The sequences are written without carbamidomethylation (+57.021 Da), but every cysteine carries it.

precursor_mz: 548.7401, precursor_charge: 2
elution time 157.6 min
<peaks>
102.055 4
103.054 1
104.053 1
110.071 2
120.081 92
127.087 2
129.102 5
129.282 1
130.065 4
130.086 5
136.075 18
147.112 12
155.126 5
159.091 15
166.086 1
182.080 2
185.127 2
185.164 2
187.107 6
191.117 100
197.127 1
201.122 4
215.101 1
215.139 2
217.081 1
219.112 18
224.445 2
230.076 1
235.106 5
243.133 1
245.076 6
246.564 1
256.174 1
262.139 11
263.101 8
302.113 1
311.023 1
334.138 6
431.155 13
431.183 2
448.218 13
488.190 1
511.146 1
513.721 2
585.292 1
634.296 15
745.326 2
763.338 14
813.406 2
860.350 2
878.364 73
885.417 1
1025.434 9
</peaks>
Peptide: AFDEWWDK
ID confidence: near certain, 99%
Modified residues: none
Formula: C53H65N11O15
Monoisotopic mass: 1095.4662 Da
Precursor mass error: -0.5 ppm
Explained intensity: 86%
Bonds covered: 7 of 7
Protein match: Histone-lysine N-methyltransferase SETD1B (SETD1B, Q9UPS6)
Taxon: Homo sapiens
Residues the ladder does not order: none
Annotation:
147.112	y1
262.139	y2
448.218	y3
634.296	y4
763.338	y5
878.364	y6
1025.434	y7
219.112	b2
334.138	b3
129.102	y1-18
130.086	y1-17
745.326	y5-18
860.350	y6-18
191.117	a2
217.081	int. DE-28
235.106	int. FD-28
245.076	int. DE
263.101	int. FD
302.113	int. WD
431.155	int. DEW
488.190	int. WWD
102.055	Imm-E
120.081	Imm-F
159.091	Imm-W

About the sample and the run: Material from Homo sapiens was analysed. Experimental condition: material: cells; strain: 143B.TK- and its rho0 derivative (mixed); method: SILAC labelling, Q Exactive; silac mix: rho0 cells versus parental 143B.TK- cells; fraction: pH 3. Cleavage enzyme: trypsin. Fragmentation: HCD.